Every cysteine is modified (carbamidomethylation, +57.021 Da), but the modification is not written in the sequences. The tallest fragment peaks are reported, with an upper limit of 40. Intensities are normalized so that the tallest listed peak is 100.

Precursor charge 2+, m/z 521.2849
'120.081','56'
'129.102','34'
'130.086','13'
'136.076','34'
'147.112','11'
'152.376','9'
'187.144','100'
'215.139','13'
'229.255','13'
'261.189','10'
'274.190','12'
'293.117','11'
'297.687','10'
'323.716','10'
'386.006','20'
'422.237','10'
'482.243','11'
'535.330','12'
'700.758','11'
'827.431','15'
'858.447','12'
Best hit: TIYEIFQK [98%]
Mods: none; Monoisotopic mass: 1040.5542 Da; Matched intensity: 70%; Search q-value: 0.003; Neutral mass: 1040.555 Da; Residues the ladder does not order: T1-I2, Y3-E4, F6-Q7
Annotated peaks: 147.112 y1+, 422.237 y3+, 535.330 y4+, 827.431 y6+, 215.139 b2+, 129.102 y1-H2O+, 130.086 y1-NH3+, 187.144 a2+, 120.081 Imm-F, 136.076 Imm-Y

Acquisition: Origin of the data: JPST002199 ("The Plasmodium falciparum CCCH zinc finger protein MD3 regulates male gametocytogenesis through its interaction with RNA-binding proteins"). The sample: organism: Plasmodium falciparum. Digestion of the proteins employed trypsin. How were the ions fragmented? By HCD.